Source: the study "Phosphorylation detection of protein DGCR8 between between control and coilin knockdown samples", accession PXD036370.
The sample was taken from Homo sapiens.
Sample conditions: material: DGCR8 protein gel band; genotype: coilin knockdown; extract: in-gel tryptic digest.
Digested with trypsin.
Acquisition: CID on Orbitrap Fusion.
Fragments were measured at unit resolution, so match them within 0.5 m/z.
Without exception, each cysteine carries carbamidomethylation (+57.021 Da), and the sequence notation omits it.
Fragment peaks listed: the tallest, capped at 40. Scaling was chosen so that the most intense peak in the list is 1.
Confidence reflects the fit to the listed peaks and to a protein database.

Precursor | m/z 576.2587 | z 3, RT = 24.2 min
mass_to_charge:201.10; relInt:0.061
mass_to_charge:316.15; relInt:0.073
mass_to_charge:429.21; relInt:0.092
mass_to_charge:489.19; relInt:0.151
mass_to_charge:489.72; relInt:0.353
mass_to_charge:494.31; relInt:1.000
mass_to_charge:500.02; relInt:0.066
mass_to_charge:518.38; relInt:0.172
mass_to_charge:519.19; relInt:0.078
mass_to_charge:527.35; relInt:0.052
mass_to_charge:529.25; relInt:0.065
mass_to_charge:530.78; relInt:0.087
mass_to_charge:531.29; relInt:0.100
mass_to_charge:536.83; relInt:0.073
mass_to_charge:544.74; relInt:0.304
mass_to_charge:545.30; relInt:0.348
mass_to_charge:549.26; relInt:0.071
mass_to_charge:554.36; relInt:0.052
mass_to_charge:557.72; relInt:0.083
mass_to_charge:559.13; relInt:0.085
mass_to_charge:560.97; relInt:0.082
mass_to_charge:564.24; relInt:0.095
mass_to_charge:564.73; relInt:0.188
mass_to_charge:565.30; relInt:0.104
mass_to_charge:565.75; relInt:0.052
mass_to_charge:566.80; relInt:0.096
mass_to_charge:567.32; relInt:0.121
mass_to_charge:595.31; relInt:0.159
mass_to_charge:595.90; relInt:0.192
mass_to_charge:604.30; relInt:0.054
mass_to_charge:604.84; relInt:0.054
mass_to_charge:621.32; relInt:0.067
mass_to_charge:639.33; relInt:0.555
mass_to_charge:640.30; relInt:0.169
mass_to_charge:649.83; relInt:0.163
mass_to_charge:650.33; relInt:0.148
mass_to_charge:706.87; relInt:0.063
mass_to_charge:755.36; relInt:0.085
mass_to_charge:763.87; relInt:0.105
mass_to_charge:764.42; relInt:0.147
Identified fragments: 639.33 [y_5], 544.74 [b_10++], 564.73 [y_9++], 640.30 [y_5 13C], 649.83 [y_11++], 763.87 [y_13++], 429.21 [b_4], 316.15 [b_3], 201.10 [b_2]
Best candidate: SLDIGNQM[+15.9949]NVSEEM[+15.9949]K (firm, 99%)
PTMs: oxidation on M8 and oxidation on M14
Elemental formula: C68H115N19O29S2
Calculated mass: 1725.7550 Da
Error: -0.4 ppm
Intensity explained: 28%
Bond coverage: 5 of 14
Stretches of unproven order: S1-L2, G5-N6, Q7-V10, S11-K15